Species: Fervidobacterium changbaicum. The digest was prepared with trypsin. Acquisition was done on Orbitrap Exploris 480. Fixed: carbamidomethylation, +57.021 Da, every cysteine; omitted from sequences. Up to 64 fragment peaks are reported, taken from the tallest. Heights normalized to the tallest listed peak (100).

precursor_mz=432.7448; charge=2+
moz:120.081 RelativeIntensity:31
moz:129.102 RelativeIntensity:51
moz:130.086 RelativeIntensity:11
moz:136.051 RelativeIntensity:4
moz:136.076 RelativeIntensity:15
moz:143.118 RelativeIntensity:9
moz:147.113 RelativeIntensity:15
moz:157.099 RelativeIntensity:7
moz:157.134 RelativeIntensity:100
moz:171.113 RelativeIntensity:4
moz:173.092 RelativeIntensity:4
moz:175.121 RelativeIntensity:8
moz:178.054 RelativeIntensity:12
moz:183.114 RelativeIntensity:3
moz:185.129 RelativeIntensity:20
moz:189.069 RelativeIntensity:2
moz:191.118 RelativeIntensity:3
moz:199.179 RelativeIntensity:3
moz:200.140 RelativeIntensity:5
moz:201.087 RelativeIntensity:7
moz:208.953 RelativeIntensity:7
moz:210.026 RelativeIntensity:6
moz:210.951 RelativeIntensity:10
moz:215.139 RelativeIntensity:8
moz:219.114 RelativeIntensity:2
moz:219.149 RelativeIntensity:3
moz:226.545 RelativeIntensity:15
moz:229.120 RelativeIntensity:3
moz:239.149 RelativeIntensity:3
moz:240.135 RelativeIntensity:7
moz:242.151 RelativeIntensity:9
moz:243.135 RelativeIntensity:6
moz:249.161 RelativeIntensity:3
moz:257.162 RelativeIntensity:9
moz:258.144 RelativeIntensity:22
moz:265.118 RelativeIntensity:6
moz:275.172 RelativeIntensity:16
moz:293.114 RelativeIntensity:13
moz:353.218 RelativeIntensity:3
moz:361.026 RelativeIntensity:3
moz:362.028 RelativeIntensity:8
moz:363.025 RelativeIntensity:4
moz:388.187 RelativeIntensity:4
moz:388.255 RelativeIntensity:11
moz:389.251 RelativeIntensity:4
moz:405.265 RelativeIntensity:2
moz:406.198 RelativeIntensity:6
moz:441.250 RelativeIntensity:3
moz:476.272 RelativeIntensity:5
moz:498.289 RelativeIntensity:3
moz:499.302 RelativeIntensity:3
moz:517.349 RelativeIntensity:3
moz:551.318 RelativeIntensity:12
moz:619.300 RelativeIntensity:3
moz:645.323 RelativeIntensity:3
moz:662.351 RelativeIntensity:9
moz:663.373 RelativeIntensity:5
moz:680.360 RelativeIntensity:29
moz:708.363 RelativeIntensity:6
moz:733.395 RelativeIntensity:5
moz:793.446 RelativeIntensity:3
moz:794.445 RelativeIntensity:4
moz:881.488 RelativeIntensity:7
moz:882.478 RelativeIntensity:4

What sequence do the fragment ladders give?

A precursor at m/z 432.7448 with charge 2+ means a neutral mass of 863.475 Da.

The y-ion series, read from the C-terminus, with a start of 19.018 (water plus a proton):
y1 147.113: +128.095 = K
y2 275.172: +128.059 = Q
y3 388.255: +113.083 = L/I
y4 551.318: +163.063 = Y
y5 680.360: +129.042 = E
y6 793.446: +113.086 = L/I
Last y -> MH+ (whole peptide): 71.04 = A

AIEYLQK is the matched peptide, and its calculated mass is 863.475 Da. The masses do not tell L from I, so that choice is not read from the ladders.

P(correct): 99%
Assigned peaks: 157.134: a2+ | 129.102: y1-H2O+ | 680.360: y5+ | 258.144: y2-NH3+ | 185.129: b2+ | 275.172: y2+ | 136.076: immonium Y | 147.113: y1+ | 293.114: internal-EY | 551.318: y4+ | 130.086: y1-NH3+ | 388.255: y3+ | 662.351: y5-H2O+ | 257.162: y2-H2O+ | 242.151: internal-LQ | 215.139: internal-IE-CO | 243.135: internal-IE | 406.198: internal-IEY | 265.118: internal-EY-CO | 388.187: internal-IEY-H2O | 793.446: y6+